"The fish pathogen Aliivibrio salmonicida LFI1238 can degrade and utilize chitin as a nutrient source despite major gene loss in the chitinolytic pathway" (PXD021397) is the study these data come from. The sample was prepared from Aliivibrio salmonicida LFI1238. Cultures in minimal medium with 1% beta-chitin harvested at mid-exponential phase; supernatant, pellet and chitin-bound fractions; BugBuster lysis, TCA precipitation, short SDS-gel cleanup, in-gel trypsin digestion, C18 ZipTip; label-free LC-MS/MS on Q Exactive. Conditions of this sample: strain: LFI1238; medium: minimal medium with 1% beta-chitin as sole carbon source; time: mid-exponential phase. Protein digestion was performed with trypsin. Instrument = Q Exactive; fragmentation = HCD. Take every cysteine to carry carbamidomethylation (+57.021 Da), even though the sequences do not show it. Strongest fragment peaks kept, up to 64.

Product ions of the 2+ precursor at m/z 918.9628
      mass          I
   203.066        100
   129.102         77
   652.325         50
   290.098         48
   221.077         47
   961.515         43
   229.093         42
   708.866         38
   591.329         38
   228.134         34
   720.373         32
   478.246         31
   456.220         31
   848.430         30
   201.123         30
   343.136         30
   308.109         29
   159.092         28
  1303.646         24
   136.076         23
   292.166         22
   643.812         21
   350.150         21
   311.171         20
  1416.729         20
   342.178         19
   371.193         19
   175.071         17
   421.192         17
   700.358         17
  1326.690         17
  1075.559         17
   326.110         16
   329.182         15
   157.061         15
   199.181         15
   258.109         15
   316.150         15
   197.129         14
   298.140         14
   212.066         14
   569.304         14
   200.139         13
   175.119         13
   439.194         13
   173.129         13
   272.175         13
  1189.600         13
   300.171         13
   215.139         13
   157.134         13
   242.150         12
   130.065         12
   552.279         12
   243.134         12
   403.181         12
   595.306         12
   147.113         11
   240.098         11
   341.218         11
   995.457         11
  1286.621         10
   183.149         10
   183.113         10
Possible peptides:
- KYWLEQINNNLLSDS (prob. 99%)
Formula: C82H125N21O27; Monoisotopic mass: 1835.9054 Da; Error: +3.1 ppm; Bond coverage: 12 of 14; Source protein: Uncharacterized protein (VSAL_p840_48, B6ET19); Protein positions: 108-122; Protein's organism: Aliivibrio salmonicida
Ion assignments: 203.066 [y2-H2O], 652.325 [b10++], 290.098 [y3-H2O], 221.077 [y2], 961.515 [b7], 229.093 [internal NN], 708.866 [b11++], 591.329 [b4], 228.134 [internal IN], 720.373 [b5], 478.246 [b3], 456.220 [internal INNN], 848.430 [b6], 201.123 [internal LS], 343.136 [internal NNN], 308.109 [y3], 159.092 [imm W], 1303.646 [b10], 136.076 [imm Y], 292.166 [b2], 643.812 [b10-NH3++], 350.150 [internal YW], 1416.729 [b11], 342.178 [internal INN], 371.193 [internal LEQ], 421.192 [y4], 700.358 [b11-NH3++], 1075.559 [b8], 258.109 [internal EQ], 316.150 [internal LSD], 298.140 [internal LSD-H2O], 200.139 [internal IN-CO], 173.129 [internal LS-CO], 272.175 [internal WL-CO], 1189.600 [b9], 300.171 [internal WL], 215.139 [internal LE-CO], 242.150 [internal QI], 243.134 [internal LE], 403.181 [y4-H2O], 595.306 [b9++], 240.098 [internal EQ-H2O], 341.218 [internal NLL], 1286.621 [b10-NH3], 183.113 [internal LS-H2O]